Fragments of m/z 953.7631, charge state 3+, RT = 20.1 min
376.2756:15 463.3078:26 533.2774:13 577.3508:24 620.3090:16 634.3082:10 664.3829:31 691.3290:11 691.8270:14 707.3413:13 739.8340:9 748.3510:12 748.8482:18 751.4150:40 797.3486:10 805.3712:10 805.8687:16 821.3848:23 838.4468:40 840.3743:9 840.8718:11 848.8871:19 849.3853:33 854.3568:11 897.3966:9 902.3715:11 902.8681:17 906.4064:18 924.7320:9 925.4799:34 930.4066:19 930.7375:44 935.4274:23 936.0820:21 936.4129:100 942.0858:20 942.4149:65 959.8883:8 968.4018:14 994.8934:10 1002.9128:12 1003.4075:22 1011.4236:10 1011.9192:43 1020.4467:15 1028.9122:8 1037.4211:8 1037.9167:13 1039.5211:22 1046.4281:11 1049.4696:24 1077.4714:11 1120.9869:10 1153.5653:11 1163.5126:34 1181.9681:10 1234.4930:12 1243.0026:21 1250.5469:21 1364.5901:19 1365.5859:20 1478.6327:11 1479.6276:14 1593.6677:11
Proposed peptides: {"[+229.1629]-DTSSSNNNNSNNNNNNSSSSNSK[+229.1629]": "confident, 99%"}
Molecular formula: C101[13C]8H177N37[15N]2O51
Calculated monoisotopic mass: 2858.2665 Da
Precursor error: +0.3 ppm
Source protein: Eukaryotic translation initiation factor 5, putative (PF3D7_1206700, Q8I5X8)
Order taken from the database: D1-S3
What each peak is:
y1: 376.2756
y2: 463.3078
b3: 533.2774
y3: 577.3508
b4: 620.3090
y10 2+: 634.3082
y4: 664.3829
y11 2+: 691.3290
y11 2+ isotope: 691.8270
b5: 707.3413
y12-NH3 2+: 739.8340
y12 2+: 748.3510
y12 2+ isotope: 748.8482
y5: 751.4150
y13 2+: 805.3712
y13 2+ isotope: 805.8687
b6: 821.3848
y6: 838.4468
y14-NH3 2+: 840.3743
y14-NH3 2+ isotope: 840.8718
y14 2+: 848.8871
y14 2+ isotope: 849.3853
y15-NH3 2+: 897.3966
y7: 925.4799
b7: 935.4274
y8: 1039.5211
b8: 1049.4696
y9: 1153.5653
b9: 1163.5126
b10: 1250.5469
b11: 1364.5901
b11 isotope: 1365.5859
b12: 1478.6327
b12 isotope: 1479.6276

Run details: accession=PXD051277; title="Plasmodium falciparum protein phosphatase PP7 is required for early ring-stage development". The material is from Plasmodium falciparum 3D7. The sample: strain: 3D7 DiCre PP7-HA:loxP; material: schizonts (saponin-lysed parasite pellet); medium: RPMI 1640 with Albumax II in human erythrocytes; extract: SMOAC phosphopeptide enrichment, basic reversed-phase fractionation; tmt channels: vehicle (DMSO) vs rapamycin-induced PP7 disruption, 5 each; fraction: fraction 4. Digested with trypsin. Spectra were acquired by CID fragmentation; the instrument was Orbitrap Eclipse.